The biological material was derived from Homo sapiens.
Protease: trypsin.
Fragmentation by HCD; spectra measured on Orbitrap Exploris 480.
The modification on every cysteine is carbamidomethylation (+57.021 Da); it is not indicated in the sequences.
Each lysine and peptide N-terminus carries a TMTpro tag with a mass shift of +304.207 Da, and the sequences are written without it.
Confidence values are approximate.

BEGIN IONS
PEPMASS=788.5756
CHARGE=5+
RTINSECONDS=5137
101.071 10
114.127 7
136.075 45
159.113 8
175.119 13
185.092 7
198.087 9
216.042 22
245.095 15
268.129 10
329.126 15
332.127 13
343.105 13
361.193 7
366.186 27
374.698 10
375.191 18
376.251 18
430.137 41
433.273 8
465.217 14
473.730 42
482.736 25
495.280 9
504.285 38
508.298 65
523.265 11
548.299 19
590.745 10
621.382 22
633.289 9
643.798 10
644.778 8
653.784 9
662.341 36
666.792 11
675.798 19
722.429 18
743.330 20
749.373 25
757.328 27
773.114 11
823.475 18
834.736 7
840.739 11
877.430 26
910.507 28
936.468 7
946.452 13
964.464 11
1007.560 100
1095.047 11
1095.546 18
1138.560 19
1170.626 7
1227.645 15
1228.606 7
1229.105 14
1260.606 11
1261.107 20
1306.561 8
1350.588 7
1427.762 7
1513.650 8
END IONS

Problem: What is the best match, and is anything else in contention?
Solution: AGDNSQSVY[Phospho]IPM[Oxidation]SPGAHHFDSLGYPSTTLPVHR
Posterior probability: 95%

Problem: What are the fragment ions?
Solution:
mz,ion
101.071,Imm-Q
136.075,Imm-Y
175.119,y1
185.092,internal SP
216.042,Imm-Y(ph)
245.095,internal PM[Oxidation]
332.127,internal PM[Oxidation]S
343.105,internal VY[Phospho]
376.251,b1
430.137,internal SVY[Phospho]
433.273,b2
495.280,y9-H2O²⁺
504.285,y9²⁺
508.298,y4
548.299,b3
621.382,y5
662.341,b4
722.429,y6
749.373,b5
823.475,y7
840.739,y23³⁺
877.430,b6
910.507,y8
936.468,a7
946.452,b7-H2O
964.464,b7
1007.560,y9
1095.047,y20²⁺
1095.546,y20²⁺+i
1138.560,y21²⁺
1170.626,y10
1227.645,y11
1228.606,y23-CH4SO²⁺
1229.105,y23-CH4SO²⁺+i
1260.606,y23²⁺
1261.107,y23²⁺+i
1306.561,b9
1427.762,y13

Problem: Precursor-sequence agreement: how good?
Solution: Since the calculated m/z is 788.5757, the error works out to -0.1 ppm.

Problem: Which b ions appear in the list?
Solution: b1, b2, b3, b4, b5, b6, b7 and b9.